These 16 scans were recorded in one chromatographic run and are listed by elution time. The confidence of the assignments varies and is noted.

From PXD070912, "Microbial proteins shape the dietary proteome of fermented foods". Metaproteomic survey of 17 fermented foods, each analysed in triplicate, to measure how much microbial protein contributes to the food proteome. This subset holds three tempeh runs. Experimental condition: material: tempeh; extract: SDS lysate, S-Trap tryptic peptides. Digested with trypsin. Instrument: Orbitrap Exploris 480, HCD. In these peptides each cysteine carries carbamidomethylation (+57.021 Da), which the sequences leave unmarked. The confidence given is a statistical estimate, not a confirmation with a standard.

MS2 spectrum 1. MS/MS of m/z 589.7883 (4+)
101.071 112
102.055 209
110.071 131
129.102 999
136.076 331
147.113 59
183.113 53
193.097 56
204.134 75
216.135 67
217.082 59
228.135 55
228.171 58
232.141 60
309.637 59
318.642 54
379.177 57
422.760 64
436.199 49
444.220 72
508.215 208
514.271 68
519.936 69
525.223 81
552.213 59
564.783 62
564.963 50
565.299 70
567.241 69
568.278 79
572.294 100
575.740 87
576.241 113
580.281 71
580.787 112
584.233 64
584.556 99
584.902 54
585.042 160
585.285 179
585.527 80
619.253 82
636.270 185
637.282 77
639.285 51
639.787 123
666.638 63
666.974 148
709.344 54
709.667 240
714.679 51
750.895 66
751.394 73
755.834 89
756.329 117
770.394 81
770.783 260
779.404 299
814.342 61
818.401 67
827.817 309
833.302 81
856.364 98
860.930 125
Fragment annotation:
232.141: y2
379.177: y3
508.215: y4
318.642: y5 2+
856.364: y7
216.135: b2
750.895: b14 2+
779.404: b15 2+
519.936: b15 3+
860.930: b16 2+
444.220: y4-CH4SO
619.253: y5-NH3
309.637: y5-H2O 2+
770.394: b15-H2O 2+
585.285: precursor-H2O 4+
585.527: precursor-NH3 4+
101.071: Q immonium
102.055: E immonium
136.076: Y immonium
751.394: b14 2+ isotope
Possible identities:
  SKGGQTRKEQLGTEGYQEM(ox)GR (probable, 90%)
Chemical formula: C95H158N32O36S
Theoretical neutral mass: 2355.1237 Da
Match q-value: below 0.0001
Neutral mass: 2355.124 Da
Residues the ladder does not order: S1-K2, G3-E14, G20-R21

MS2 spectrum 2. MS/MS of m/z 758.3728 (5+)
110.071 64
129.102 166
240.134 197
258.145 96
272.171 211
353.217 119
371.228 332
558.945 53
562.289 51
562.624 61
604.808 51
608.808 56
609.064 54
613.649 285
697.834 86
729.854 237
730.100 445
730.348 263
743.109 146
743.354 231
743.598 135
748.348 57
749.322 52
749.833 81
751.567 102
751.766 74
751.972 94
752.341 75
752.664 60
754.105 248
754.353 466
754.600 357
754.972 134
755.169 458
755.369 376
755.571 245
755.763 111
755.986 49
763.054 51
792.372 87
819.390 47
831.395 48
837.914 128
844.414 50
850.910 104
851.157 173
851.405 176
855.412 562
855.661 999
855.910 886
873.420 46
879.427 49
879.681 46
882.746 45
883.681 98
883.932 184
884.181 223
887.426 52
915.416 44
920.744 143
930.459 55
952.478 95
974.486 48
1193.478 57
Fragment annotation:
952.478: y8
837.914: y15 2+
558.945: y15 3+
873.420: y16 2+
974.486: y18 2+
258.145: b2
371.228: b3
129.102: y1-H2O
729.854: y13-H2O 2+
730.348: y13-NH3 2+
240.134: b2-H2O
353.217: b3-H2O
754.972: precursor-NH3 5+
110.071: H immonium
755.169: precursor-NH3 5+ isotope
755.369: precursor-NH3 5+ 2nd isotope
755.571: precursor-NH3 5+ 3rd isotope
Possible identities:
  EKLPGVGGGNNNKEHAHTTTAPTTATNHPADQHEKK (possible, 60%)
Neutral mass: 3786.828 Da

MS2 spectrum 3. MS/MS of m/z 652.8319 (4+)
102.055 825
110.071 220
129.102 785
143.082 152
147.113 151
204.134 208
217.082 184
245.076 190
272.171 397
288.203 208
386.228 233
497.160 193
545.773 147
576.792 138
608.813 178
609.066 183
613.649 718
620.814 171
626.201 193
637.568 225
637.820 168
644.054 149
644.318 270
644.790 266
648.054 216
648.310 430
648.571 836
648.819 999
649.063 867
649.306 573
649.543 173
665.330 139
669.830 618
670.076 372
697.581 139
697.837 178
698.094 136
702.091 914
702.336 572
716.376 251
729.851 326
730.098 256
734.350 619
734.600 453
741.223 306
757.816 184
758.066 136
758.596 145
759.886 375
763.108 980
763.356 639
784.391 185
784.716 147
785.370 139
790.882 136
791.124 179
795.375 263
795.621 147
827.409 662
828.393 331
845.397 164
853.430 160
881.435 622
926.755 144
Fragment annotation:
147.113: y1
204.134: y2
716.376: y15 2+
759.886: y16 2+
881.435: y19 2+
665.330: y21 3+
827.409: y25 3+
545.773: b10 2+
129.102: y1-H2O
648.571: precursor-NH3 4+
102.055: E immonium
648.819: precursor-NH3 4+ isotope
649.063: precursor-NH3 4+ 2nd isotope
Possible identities:
  KPFKNTMGGESEGGGGKEEGKSVIGK (probable, 90%)
Chemical formula: C110H182N32O39S
Theoretical neutral mass: 2607.2963 Da
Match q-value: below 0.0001
Neutral mass: 2607.298 Da
Residues the ladder does not order: P2-N5, T6-M7, G8-E10, E12-I24

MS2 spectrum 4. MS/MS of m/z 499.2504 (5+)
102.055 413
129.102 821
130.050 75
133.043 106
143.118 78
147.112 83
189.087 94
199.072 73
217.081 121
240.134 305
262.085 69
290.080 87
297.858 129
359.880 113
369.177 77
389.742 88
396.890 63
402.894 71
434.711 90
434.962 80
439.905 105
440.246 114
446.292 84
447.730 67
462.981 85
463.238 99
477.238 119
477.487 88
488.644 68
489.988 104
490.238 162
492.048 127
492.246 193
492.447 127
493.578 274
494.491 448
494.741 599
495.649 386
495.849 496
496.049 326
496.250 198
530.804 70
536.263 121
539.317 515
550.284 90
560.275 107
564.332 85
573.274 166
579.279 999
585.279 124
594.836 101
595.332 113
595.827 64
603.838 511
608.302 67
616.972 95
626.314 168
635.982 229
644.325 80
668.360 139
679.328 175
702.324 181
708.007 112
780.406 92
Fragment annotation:
147.112: y1
550.284: y5
679.328: y6
447.730: y8 2+
702.324: y12 2+
560.275: y14 3+
579.279: y15 3+
616.972: y16 3+
635.982: y17 3+
708.007: y19 3+
644.325: b6
129.102: y1-H2O
240.134: b2-H2O
440.246: b4-H2O
626.314: b6-H2O
102.055: a1
495.649: precursor-H2O 5+
495.849: precursor-NH3 5+
496.049: precursor-NH3 5+ isotope
496.250: precursor-NH3 5+ 2nd isotope
Possible identities:
  EKLSEGLGFKHDQESKESTTNK (probable, 90%)
Chemical formula: C105H170N30O40
Theoretical neutral mass: 2491.2191 Da
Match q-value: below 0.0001
Neutral mass: 2491.216 Da
Residues the ladder does not order: E1-L3, S4-E5, F9-K10, H11-E14, S15-K16, S18-N21

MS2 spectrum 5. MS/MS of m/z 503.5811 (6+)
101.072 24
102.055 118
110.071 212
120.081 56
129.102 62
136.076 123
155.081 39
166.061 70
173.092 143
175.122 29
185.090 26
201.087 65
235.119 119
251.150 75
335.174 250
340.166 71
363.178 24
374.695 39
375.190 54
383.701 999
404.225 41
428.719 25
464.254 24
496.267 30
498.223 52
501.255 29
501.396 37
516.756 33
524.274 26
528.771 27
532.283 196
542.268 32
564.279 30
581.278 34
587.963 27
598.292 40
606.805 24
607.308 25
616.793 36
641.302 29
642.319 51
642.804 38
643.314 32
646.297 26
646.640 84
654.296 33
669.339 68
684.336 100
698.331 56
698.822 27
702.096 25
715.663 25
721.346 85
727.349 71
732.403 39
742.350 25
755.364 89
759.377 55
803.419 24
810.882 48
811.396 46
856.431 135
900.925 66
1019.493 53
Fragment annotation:
404.225: y3
532.283: y4
669.339: y5
335.174: y5 2+
383.701: y6 2+
201.087: b2
742.350: b6
616.793: b10 2+
698.331: b11 2+
587.963: b14 3+
642.319: b15 3+
374.695: y6-H2O 2+
375.190: y6-NH3 2+
173.092: a2
235.119: internal-PH
251.150: internal-LH
363.178: internal-PQH
542.268: internal-LHYQ
654.296: internal-PQHQY
101.072: Q immonium
102.055: E immonium
110.071: H immonium
136.076: Y immonium
Possible identities:
  AELHYQPQHQYPLRYPNDPHQQTR (probable, 90%)
Chemical formula: C134H194N42O39
Theoretical neutral mass: 3015.4488 Da
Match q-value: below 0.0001
Neutral mass: 3015.443 Da
Residues the ladder does not order: A1-E2, L3-Q6, P7-Q10, P12-R14, P16-D18, Q22-R24

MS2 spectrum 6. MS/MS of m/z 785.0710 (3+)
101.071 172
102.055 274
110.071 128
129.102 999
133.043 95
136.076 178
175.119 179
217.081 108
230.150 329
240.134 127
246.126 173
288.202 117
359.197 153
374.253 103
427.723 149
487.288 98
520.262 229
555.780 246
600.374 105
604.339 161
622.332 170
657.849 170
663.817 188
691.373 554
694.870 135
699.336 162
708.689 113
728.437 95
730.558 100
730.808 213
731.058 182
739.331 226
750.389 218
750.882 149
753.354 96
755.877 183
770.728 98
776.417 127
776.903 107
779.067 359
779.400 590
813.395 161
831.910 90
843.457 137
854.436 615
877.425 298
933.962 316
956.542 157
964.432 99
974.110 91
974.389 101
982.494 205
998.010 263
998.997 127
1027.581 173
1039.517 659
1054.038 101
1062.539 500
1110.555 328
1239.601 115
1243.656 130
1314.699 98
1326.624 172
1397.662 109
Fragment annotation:
175.119: y1
374.253: y3
604.339: y5
691.373: y6
854.436: y7
427.723: y7 2+
982.494: y8
1039.517: y9
520.262: y9 2+
1110.555: y10
555.780: y10 2+
1239.601: y11
1326.624: y12
663.817: y12 2+
1397.662: y13
699.336: y13 2+
755.877: y14 2+
813.395: y15 2+
877.425: y16 2+
933.962: y17 2+
998.010: y18 2+
1062.539: y19 2+
708.689: y19 3+
230.150: b2
359.197: b3
487.288: b4
600.374: b5
728.437: b6
843.457: b7
956.542: b8
1027.581: b9
1243.656: b11
622.332: b11 2+
1314.699: b12
657.849: b12 2+
750.389: b14 2+
779.067: precursor-H2O 3+
779.400: precursor-NH3 3+
217.081: internal-SE
101.071: Q immonium
102.055: E immonium
136.076: Y immonium
Possible identities:
  TKEKLQDIASEAGQYSTEKAR (confident, 99%)
Chemical formula: C99H165N29O37
Theoretical neutral mass: 2352.1921 Da
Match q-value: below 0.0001
Neutral mass: 2352.191 Da
Residues the ladder does not order: T1-K2, T17-E18, K19-A20

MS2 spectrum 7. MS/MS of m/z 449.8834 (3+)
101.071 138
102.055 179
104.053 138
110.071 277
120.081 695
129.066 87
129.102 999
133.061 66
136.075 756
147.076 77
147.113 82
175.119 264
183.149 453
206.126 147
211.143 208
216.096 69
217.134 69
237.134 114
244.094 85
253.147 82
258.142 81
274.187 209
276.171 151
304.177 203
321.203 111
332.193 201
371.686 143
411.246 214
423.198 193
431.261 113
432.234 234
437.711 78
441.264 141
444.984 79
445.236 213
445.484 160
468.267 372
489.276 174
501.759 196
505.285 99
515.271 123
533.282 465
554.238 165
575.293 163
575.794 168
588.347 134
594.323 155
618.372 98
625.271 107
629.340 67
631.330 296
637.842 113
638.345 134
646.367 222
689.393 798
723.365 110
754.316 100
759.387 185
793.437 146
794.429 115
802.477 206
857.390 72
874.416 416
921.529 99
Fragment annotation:
147.113: y1
332.193: y3
431.261: y4
594.323: y5
723.365: y6
237.134: b2
423.198: b4
554.238: b5
625.271: b6
754.316: b7
129.102: y1-H2O
258.142: y2-NH3
101.071: Q immonium
102.055: E immonium
104.053: M immonium
110.071: H immonium
136.075: Y immonium
Possible identities:
  HVADMAEYVGQK (confident, 99%)
Chemical formula: C58H90N16O19S
Theoretical neutral mass: 1346.6289 Da
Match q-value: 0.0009
Neutral mass: 1346.628 Da
Residues the ladder does not order: H1-V2, A3-D4, G10-Q11

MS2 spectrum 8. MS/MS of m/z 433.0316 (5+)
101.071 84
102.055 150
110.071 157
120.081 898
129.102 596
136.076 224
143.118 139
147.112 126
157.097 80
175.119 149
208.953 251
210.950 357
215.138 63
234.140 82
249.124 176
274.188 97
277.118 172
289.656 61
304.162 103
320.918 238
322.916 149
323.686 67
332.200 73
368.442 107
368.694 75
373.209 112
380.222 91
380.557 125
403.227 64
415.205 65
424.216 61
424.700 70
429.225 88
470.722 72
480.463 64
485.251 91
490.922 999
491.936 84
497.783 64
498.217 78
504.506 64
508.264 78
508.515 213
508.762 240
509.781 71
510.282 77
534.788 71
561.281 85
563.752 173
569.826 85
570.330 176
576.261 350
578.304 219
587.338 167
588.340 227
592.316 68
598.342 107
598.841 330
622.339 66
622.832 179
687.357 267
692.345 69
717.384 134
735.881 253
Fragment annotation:
175.119: y1
274.188: y2
403.227: y3
380.222: y6 2+
622.832: y10 2+
687.357: y11 2+
735.881: y12 2+
490.922: y12 3+
578.304: b5
289.656: b5 2+
561.281: b5-NH3
101.071: Q immonium
102.055: E immonium
110.071: H immonium
Possible identities:
  LQHAQLPEEARELDKEVR (confident, 99%)
Chemical formula: C92H153N29O31
Theoretical neutral mass: 2160.1287 Da
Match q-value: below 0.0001
Neutral mass: 2160.122 Da
Residues the ladder does not order: L1-Q5, E9-E12, L13-K15

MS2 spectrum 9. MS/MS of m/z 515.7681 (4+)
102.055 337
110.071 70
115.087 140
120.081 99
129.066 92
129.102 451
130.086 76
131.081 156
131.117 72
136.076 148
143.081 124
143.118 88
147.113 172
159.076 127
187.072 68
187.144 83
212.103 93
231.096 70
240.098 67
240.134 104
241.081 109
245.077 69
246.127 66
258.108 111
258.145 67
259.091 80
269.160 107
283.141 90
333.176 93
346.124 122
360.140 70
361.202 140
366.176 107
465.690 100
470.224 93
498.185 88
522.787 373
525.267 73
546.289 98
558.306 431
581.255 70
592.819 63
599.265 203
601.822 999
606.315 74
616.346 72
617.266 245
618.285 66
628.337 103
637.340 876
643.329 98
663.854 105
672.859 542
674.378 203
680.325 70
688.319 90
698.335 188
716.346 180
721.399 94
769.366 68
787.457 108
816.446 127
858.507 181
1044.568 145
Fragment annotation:
147.113: y1
333.176: y3
546.289: y5
674.378: y6
858.507: y8
1044.568: y10
522.787: y10 2+
558.306: y11 2+
601.822: y12 2+
637.340: y13 2+
672.859: y14 2+
258.145: b2
716.346: b6
129.102: y1-H2O
130.086: y1-NH3
592.819: y12-H2O 2+
628.337: y13-H2O 2+
663.854: y14-H2O 2+
240.134: b2-H2O
470.224: b4-H2O
599.265: b5-H2O
698.335: b6-H2O
769.366: b7-H2O
102.055: a1
115.087: internal-AA-CO
129.066: internal-AG
131.081: internal-AS-CO
143.081: internal-AA
159.076: internal-AS
187.072: internal-GE
231.096: internal-TE
240.098: internal-AGE-H2O
241.081: internal-EE-H2O
258.108: internal-AGE
259.091: internal-EE
360.140: internal-TEE
Possible identities:
  EKTEEVAASAGEALKNVGEK (confident, 99%)
Chemical formula: C86H146N24O34
Theoretical neutral mass: 2059.0433 Da
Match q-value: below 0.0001
Neutral mass: 2059.043 Da
Residues the ladder does not order: E1-K2, T3-V6, G11-E12, A13-L14, N16-V17, G18-E19

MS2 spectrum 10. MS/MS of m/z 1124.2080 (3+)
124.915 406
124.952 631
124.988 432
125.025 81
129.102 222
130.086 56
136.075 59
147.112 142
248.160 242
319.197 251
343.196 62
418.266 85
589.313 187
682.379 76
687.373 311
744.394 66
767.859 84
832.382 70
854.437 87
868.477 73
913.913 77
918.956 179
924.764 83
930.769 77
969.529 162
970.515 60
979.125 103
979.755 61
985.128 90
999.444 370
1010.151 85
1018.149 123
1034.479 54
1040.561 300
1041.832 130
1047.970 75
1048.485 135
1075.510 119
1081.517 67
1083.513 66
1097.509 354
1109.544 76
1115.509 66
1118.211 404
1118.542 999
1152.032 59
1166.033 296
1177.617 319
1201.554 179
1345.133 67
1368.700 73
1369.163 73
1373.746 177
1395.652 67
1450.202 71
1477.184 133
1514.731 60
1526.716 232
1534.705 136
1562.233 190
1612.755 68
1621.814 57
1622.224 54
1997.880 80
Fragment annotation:
147.112: y1
248.160: y2
319.197: y3
418.266: y4
682.379: y6
868.477: y8
969.529: y9
1040.561: y10
1177.617: y11
589.313: y11 2+
1373.746: y13
687.373: y13 2+
744.394: y14 2+
854.437: y16 2+
918.956: y17 2+
1450.202: y26 2+
1514.731: y27 2+
1010.151: y27 3+
1048.485: y28 3+
1081.517: y29 3+
343.196: b3
1034.479: b9
1534.705: b13
767.859: b13 2+
832.382: b14 2+
913.913: b15 2+
1997.880: b17
999.444: b17 2+
1047.970: b18 2+
1097.509: b19 2+
1166.033: b20 2+
1201.554: b21 2+
1345.133: b24 2+
1395.652: b25 2+
1477.184: b26 2+
1526.716: b27 2+
1562.233: b28 2+
1612.755: b29 2+
129.102: y1-H2O
130.086: y1-NH3
1118.211: precursor-H2O 3+
1118.542: precursor-NH3 3+
136.075: Y immonium
Possible identities:
  KVDEYGNVERQTDEYGNPVHATSVTYVATK (confident, 99%)
Chemical formula: C146H224N40O52
Theoretical neutral mass: 3369.6113 Da
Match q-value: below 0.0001
Neutral mass: 3369.602 Da
Residues the ladder does not order: Y5-E9, R10-D13, S23-V24

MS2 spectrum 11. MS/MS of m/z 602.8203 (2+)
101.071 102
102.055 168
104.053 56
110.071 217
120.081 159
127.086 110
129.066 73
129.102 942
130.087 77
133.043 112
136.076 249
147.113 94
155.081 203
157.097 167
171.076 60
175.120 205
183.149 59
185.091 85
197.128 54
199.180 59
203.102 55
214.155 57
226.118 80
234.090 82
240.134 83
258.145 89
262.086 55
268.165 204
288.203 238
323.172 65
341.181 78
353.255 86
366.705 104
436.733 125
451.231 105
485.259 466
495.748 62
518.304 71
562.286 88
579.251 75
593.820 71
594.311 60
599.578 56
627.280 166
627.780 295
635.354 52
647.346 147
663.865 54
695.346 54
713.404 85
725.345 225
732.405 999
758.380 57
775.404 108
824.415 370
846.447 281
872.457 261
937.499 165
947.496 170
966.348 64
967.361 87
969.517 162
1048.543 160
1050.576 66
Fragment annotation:
175.120: y1
451.231: y3
635.354: y5
732.405: y6
366.705: y6 2+
846.447: y7
947.496: y8
1048.543: y9
157.097: b2
258.145: b3
240.134: b3-H2O
341.181: b4-H2O
129.102: a2
593.820: precursor-H2O 2+
594.311: precursor-NH3 2+
102.055: E immonium
120.081: F immonium
Possible identities:
  GVTTNPAIFER (confident, 99%)
Chemical formula: C53H85N15O17
Theoretical neutral mass: 1203.6248 Da
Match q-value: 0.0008
Neutral mass: 1203.626 Da
Residues the ladder does not order: G1-V2, A7-I8, F9-E10

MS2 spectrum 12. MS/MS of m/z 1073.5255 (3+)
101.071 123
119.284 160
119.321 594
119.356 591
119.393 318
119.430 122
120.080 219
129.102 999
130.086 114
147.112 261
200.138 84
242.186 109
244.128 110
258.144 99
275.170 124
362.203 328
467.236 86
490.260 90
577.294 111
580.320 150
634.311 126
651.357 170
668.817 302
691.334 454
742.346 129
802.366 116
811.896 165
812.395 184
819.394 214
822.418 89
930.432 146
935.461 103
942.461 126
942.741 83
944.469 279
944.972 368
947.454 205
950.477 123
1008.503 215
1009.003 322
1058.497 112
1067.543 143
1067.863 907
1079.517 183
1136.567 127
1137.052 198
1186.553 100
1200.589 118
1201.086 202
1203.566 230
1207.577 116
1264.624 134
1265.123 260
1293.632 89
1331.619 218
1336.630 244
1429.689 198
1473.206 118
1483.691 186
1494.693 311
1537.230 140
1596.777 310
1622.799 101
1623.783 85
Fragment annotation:
147.112: y1
275.170: y2
362.203: y3
490.260: y4
577.294: y5
634.311: y6
691.334: y7
819.394: y8
947.454: y9
1203.566: y11
1331.619: y12
1494.693: y13
1622.799: y14
811.896: y14 2+
467.236: b3
580.320: b4
651.357: b5
822.418: b7
950.477: b8
1079.517: b9
1207.577: b10
1336.630: b11
668.817: b11 2+
1483.691: b12
742.346: b12 2+
1596.777: b13
944.469: b15 2+
1008.503: b16 2+
1136.567: b18 2+
1200.589: b19 2+
1264.624: b20 2+
129.102: y1-H2O
130.086: y1-NH3
258.144: y2-NH3
802.366: y8-NH3
930.432: y9-NH3
1058.497: y10-NH3
1186.553: y11-NH3
935.461: b15-H2O 2+
1067.863: precursor-NH3 3+
242.186: internal-LK
101.071: Q immonium
120.080: F immonium
812.395: y14 2+ isotope
944.972: b15 2+ isotope
1009.003: b16 2+ isotope
1201.086: b19 2+ isotope
1265.123: b20 2+ isotope
Possible identities:
  RFYLAGNQEQEFLKYQQQQQGGSQSQK (confident, 99%)
Chemical formula: C140H212N42O46
Theoretical neutral mass: 3217.5541 Da
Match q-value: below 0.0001
Neutral mass: 3217.555 Da
Residues the ladder does not order: R1-Y3, G6-N7

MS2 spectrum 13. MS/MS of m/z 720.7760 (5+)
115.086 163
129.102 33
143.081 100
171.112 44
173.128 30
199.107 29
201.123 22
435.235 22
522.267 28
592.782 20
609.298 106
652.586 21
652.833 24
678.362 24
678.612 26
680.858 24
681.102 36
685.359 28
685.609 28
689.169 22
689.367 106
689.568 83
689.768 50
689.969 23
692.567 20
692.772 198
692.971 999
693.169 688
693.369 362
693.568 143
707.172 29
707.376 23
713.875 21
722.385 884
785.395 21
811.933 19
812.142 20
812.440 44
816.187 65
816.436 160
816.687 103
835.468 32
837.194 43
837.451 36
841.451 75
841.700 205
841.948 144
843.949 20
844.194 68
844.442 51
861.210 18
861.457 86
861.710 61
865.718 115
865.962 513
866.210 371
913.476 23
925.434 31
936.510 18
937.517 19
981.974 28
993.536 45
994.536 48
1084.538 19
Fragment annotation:
435.235: y3
522.267: y4
609.298: y5
722.385: y6
835.468: y7
936.510: y8
993.536: y9
143.081: b2
816.436: y15-NH3 2+
994.536: y18-H2O 2+
115.086: a2
937.517: y8 isotope
Possible identities:
  AAPTGNERCPLTVVQSRNELDKGIGTIISSPYR (probable, 90%)
Chemical formula: C153H255N47O51S
Theoretical neutral mass: 3598.8526 Da
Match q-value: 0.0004
Neutral mass: 3598.844 Da
Residues the ladder does not order: P3-I24, P31-R33

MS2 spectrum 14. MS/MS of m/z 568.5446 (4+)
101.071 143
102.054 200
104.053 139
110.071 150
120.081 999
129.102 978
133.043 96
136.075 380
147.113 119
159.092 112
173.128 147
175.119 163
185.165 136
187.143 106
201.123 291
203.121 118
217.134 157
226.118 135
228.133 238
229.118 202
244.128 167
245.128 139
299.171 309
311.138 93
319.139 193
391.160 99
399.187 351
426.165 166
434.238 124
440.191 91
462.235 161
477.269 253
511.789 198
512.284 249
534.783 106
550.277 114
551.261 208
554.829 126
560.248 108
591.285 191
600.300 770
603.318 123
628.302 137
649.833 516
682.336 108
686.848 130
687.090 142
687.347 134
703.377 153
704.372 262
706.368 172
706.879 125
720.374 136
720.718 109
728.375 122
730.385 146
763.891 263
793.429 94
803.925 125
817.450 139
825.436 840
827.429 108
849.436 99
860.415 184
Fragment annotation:
175.119: y1
728.375: y6
825.436: y7
477.269: y8 2+
534.783: y9 2+
600.300: y10 2+
649.833: y11 2+
763.891: y13 2+
228.133: b2
299.171: b3
462.235: b4
860.415: b8
628.302: b6-H2O
434.238: a4
399.187: internal-PSVD
104.053: M immonium
136.075: Y immonium
159.092: W immonium
Possible identities:
  INAYPSVDLVMDKPNGPVWR (confident, 99%)
Chemical formula: C103H159N27O29S
Theoretical neutral mass: 2270.1518 Da
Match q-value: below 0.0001
Neutral mass: 2270.149 Da
Residues the ladder does not order: I1-N2, P5-V7, N15-W19

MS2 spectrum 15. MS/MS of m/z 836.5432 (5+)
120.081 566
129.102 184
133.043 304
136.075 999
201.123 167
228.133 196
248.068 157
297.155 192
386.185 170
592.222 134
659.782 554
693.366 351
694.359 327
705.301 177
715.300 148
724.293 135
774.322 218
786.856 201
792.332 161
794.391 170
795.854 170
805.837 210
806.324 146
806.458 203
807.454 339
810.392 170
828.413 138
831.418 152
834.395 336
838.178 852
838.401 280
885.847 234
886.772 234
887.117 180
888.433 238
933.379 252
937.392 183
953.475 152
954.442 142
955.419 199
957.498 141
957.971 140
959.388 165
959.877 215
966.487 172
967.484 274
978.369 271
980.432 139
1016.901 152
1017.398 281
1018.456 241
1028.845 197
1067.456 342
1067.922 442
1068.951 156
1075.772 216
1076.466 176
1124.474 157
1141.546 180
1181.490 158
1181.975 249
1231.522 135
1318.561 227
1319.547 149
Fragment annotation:
933.379: y8
1318.561: y11
659.782: y11 2+
724.293: y12 2+
805.837: y13 2+
885.847: y14 2+
959.388: y15 2+
1016.901: y16 2+
1181.490: y19 2+
248.068: b2
592.222: b5
705.301: b6
792.332: b7
955.419: b8
715.300: y12-H2O 2+
774.322: b7-H2O
937.392: b8-H2O
297.155: internal-PAQ
386.185: internal-PCK
120.081: F immonium
133.043: C(cam) immonium
136.075: Y immonium
1017.398: y16 2+ isotope
Possible identities:
  SCICALSYPAQCFCVDITDFCYEPCKPSEDDKEN (probable, 90%)
Chemical formula: C175H260N44O63S6
Theoretical neutral mass: 4177.6818 Da
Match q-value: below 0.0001
Neutral mass: 4177.680 Da
Residues the ladder does not order: S1-C2, I3-A5, P9-V15, D16-T18, P24-K26, P27-N34

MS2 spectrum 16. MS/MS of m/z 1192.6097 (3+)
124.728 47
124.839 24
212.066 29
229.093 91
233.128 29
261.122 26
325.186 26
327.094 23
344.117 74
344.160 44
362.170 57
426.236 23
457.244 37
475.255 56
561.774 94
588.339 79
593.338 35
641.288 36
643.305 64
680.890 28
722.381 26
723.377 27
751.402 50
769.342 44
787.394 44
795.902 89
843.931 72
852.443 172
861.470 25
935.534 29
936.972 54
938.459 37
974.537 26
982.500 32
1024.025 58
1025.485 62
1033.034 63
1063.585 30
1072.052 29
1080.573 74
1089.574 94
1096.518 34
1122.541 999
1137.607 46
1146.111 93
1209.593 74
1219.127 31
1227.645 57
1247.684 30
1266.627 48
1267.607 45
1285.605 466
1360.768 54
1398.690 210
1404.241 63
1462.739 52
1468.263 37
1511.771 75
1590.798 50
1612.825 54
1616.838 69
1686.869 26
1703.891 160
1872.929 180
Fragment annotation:
593.338: y5
722.381: y6
938.459: y8
1025.485: y9
1122.541: y10
561.774: y10 2+
1285.605: y11
643.305: y11 2+
1398.690: y12
1511.771: y13
1612.825: y14
1872.929: y16
936.972: y16 2+
1404.241: y25 2+
1468.263: y26 2+
1616.838: y29 2+
229.093: b2
344.117: b3
641.288: b6
769.342: b7
1096.518: b10
1209.593: b11
1266.627: b12
1462.739: b14
1590.798: b15
795.902: b15 2+
1703.891: b16
852.443: b16 2+
982.500: b18 2+
1033.034: b19 2+
1089.574: b20 2+
1146.111: b21 2+
1227.645: b22 2+
1267.607: y11-H2O
212.066: b2-NH3
327.094: b3-NH3
787.394: b15-NH3 2+
1686.869: b16-NH3
843.931: b16-NH3 2+
1024.025: b19-H2O 2+
1080.573: b20-H2O 2+
1137.607: b21-NH3 2+
1219.127: b22-NH3 2+
233.128: internal-PY-CO
261.122: internal-PY
325.186: internal-PVQ
344.160: internal-PYT-H2O
362.170: internal-PYT
426.236: internal-PSLQ
475.255: internal-LPYT
588.339: internal-PYTLL
751.402: internal-PYTLLY
Possible identities:
  NNDPSLQGNRLGPVQLPYTLLYPSSEEGLTFR (confident, 99%)
Chemical formula: C159H247N43O51
Theoretical neutral mass: 3574.8056 Da
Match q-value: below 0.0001
Neutral mass: 3574.807 Da
Residues the ladder does not order: P4-L6, G8-R10, P13-V14, P17-Y18, S25-E26, G28-R32